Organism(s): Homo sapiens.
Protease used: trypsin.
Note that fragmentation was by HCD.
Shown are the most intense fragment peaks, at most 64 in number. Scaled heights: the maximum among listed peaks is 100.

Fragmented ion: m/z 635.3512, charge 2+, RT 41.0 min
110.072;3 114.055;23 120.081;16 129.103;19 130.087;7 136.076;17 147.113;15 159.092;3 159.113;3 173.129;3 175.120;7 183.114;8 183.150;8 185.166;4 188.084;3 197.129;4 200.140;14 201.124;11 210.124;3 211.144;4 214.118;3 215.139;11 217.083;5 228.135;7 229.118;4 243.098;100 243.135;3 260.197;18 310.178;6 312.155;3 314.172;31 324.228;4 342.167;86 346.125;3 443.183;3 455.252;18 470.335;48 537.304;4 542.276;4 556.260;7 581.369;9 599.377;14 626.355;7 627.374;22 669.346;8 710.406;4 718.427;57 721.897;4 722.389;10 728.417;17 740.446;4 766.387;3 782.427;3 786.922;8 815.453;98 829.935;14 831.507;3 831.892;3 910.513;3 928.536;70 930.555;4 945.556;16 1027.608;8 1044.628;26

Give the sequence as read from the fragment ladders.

Neutral precursor mass: 1268.688 Da, from m/z 635.3512 at charge 2+.

The y ions, taken from the C-terminus, build up from water plus a proton (19.018):
y1 147.113: +128.095 = K
y2 260.197: +113.084 = L/I
y4 470.335: +210.138 = a gap that could be L/I + P
y5 599.377: +129.042 = E
y6 728.417: +129.040 = E
y7 815.453: +87.036 = S
y8 928.536: +113.083 = L/I
y9 1027.608: +99.072 = V
Step from the last y ion to MH+: 242.09 = a gap that could be N + Q

b series read N-terminus first; origin at a proton (1.007):
b1 114.055: +113.048 = A with the terminal +42.01
b2 243.098: +129.043 = E
b3 342.167: +99.069 = V
b4 455.252: +113.085 = L/I
b5 542.276: +87.024 = S

Together the steps give [+42.0106]-AEVLSEE<210.138>LK, with each open stretch written as its mass. Read L as L or I.

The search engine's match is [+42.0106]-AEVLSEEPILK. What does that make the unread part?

210.138: PI, 210.137 by calculation
Whole peptide: calculated 1268.686 Da, measured 1268.688.

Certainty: confident, 99%
Peak labels: {"114.055": "b1", "129.103": "y1-H2O", "130.087": "y1-NH3", "147.113": "y1", "173.129": "internal LS-CO", "183.114": "internal LS-H2O", "183.150": "internal PI-CO", "201.124": "internal LS", "211.144": "internal PI", "217.083": "internal SE", "229.118": "internal EV", "243.098": "b2", "260.197": "y2", "314.172": "a3", "324.228": "internal PIL", "342.167": "b3", "346.125": "internal SEE", "455.252": "b4", "470.335": "y4", "542.276": "b5", "581.369": "y5-H2O", "599.377": "y5", "710.406": "y6-H2O", "728.417": "y6", "815.453": "y7", "928.536": "y8", "1027.608": "y9"}